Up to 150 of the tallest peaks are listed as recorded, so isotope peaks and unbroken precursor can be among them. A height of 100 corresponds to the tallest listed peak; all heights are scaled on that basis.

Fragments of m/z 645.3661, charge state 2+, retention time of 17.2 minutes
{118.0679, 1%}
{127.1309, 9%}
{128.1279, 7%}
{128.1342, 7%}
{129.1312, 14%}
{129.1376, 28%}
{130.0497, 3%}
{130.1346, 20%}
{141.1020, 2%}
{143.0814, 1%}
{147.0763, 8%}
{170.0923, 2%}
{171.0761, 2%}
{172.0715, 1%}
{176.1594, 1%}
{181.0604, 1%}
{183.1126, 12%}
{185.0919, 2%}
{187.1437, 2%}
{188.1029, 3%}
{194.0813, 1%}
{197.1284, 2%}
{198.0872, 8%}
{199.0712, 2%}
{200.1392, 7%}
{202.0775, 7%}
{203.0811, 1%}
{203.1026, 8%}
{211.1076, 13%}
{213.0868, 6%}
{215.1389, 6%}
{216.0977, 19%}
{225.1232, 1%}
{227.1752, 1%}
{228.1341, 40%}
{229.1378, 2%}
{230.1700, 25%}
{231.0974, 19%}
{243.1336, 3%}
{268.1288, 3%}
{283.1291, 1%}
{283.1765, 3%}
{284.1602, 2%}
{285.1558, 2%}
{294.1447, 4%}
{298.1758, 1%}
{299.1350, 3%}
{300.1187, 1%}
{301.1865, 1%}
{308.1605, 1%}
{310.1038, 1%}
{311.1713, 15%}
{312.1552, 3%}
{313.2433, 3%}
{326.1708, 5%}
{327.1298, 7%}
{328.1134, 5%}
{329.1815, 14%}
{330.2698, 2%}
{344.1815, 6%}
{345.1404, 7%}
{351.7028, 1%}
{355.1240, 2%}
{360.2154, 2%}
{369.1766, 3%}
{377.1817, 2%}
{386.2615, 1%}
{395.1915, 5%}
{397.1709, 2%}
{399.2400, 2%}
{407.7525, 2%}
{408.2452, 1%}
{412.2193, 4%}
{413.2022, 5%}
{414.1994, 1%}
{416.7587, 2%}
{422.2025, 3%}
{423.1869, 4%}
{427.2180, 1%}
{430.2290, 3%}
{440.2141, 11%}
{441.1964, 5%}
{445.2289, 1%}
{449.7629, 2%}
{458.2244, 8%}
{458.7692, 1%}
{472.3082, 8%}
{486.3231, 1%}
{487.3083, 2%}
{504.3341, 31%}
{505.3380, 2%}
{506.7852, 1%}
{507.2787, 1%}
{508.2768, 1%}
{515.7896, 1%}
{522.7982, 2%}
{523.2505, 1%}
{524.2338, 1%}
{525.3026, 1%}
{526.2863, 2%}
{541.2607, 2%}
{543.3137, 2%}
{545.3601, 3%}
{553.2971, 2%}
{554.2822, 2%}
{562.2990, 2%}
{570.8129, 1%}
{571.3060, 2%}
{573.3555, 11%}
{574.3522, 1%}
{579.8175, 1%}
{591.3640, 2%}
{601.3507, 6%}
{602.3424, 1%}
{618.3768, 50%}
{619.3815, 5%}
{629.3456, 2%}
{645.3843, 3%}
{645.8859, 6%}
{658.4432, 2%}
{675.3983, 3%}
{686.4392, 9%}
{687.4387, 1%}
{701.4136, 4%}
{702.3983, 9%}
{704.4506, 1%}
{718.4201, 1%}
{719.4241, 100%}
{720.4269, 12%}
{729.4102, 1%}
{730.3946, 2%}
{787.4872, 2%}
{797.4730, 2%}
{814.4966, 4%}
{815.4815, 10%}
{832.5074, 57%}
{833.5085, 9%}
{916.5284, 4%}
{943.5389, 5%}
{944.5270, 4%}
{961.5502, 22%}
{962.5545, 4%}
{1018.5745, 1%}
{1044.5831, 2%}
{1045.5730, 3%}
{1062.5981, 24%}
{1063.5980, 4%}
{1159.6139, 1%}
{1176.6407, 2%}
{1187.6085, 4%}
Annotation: 127.1309 [reporter]; 128.1279 [reporter]; 128.1342 [reporter]; 129.1312 [reporter]; 129.1376 [reporter]; 130.1346 [reporter]; 147.0763 [y1]; 187.1437 [int LT-CO]; 188.1029 [int NT-CO]; 197.1284 [int LT-H2O]; 198.0872 [int NT-H2O]; 200.1392 [a2]; 203.1026 [int TE-CO]; 211.1076 [b2-NH3]; 213.0868 [int TE-H2O]; 215.1389 [int LT]; 216.0977 [int NT]; 225.1232 [int EL-H2O]; 228.1341 [b2]; 229.1378 [b2 M+1]; 230.1700 [whole tag]; 231.0974 [int TE]; 243.1336 [int EL]; 301.1865 [a3]; 311.1713 [b3-H2O]; 312.1552 [b3-NH3]; 326.1708 [int TEL-H2O]; 327.1298 [int NTE-H2O]; 329.1815 [b3]; 344.1815 [int TEL]; 345.1404 [int NTE]; 351.7028 [y4-NH3 2+]; 360.2154 [y4 2+]; 407.7525 [y5-H2O 2+]; 408.2452 [y5-NH3 2+]; 416.7587 [y5 2+]; 430.2290 [a4]; 440.2141 [b4-H2O]; 441.1964 [b4-NH3]; 445.2289 [int TELT]; 458.2244 [b4]; 472.3082 [int NK[TMT6plex]]; 486.3231 [y2-H2O]; 487.3083 [y2-NH3]; 504.3341 [y2]; 505.3380 [y2 M+1]; 522.7982 [y7-H2O 2+]; 543.3137 [a5]; 553.2971 [b5-H2O]; 554.2822 [b5-NH3]; 571.3060 [b5]; 573.3555 [int TNK[TMT6plex]]; 579.8175 [y8-H2O 2+]; 601.3507 [y3-NH3]; 618.3768 [y3]; 619.3815 [y3 M+1]; 686.4392 [int LTNK[TMT6plex]]; 687.4387 [int LTNK[TMT6plex] M+1]; 701.4136 [y4-H2O]; 702.3983 [y4-NH3]; 719.4241 [y4]; 720.4269 [y4 M+1]; 814.4966 [y5-H2O]; 815.4815 [y5-NH3]; 832.5074 [y5]; 833.5085 [y5 M+1]; 943.5389 [y6-H2O]; 944.5270 [y6-NH3]; 961.5502 [y6]; 962.5545 [y6 M+1]; 1044.5831 [y7-H2O]; 1045.5730 [y7-NH3]; 1062.5981 [y7]; 1063.5980 [y7 M+1]; 1159.6139 [y8-NH3]; 1176.6407 [y8]
ID: LNTELTNK[TMT6plex]Q
Estimated probability: 0.99
Elemental formula: C52[13C]4H97N14[15N]O19
Mass error: -1.0 ppm
Share of listed intensity explained: 82%
Bonds covered: 8 of 8
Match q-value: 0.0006

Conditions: The biological source of the sample is Chryseobacterium sp. P567. Sample conditions: strain: WX1; material: cells; time: 24 h; medium: doxycycline degradation medium. Protein cleavage by trypsin. Precursors were fragmented using HCD; instrument: Orbitrap Exploris 480.